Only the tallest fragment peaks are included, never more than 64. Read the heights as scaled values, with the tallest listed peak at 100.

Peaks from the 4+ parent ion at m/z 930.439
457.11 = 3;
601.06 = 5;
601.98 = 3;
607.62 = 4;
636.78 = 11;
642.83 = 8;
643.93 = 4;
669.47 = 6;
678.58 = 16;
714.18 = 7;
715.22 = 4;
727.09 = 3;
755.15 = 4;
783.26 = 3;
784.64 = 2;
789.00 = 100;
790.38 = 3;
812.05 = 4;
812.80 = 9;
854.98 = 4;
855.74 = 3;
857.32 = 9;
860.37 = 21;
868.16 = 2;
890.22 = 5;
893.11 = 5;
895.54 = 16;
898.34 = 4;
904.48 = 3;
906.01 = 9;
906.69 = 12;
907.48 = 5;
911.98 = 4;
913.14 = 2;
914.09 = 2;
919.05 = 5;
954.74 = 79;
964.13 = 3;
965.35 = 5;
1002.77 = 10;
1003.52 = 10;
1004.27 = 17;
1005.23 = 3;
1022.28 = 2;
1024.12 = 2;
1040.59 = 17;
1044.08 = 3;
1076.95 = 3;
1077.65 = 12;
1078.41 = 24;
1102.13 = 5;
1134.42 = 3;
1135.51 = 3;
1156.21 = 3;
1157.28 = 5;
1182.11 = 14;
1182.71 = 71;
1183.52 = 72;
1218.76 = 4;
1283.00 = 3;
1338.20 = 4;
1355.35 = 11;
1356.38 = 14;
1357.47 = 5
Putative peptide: DETAALLNSAGLGAAPLFVPPADC(+57.02)SSSDRC(+57.02)EELER, probability 90%
Calculated mass: 3717.7251 Da
Bonds covered: 8 of 34
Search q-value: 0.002
From protein: Immunity-related GTPase family Q protein (Irgq, Q8VIM9)
Location: 129-163
Taxon: Mus musculus
Neutral mass: 3717.727 Da
Peak identities: 642.83 -> b14++; 678.58 -> b15++; 789.00 -> y20+++; 812.80 -> y21+++ or y13-H2O++; 857.32 -> b18++ or y14++; 906.01 -> y15++ or y25-H2O+++; 906.69 -> b19++; 954.74 -> y16++ or b20++; 1002.77 -> y28+++; 1003.52 -> b21++; 1004.27 -> y17++; 1040.59 -> y29+++; 1077.65 -> y18++; 1182.71 -> y20++

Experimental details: The sample was prepared from Mus musculus. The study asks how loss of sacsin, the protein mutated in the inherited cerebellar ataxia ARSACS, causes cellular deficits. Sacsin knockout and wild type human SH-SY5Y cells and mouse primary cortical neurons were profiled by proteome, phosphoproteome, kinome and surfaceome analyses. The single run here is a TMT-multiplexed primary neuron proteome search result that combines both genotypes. The sample was digested using trypsin. Acquired with CID fragmentation. The fragment scans are low resolution (about ±0.5 m/z).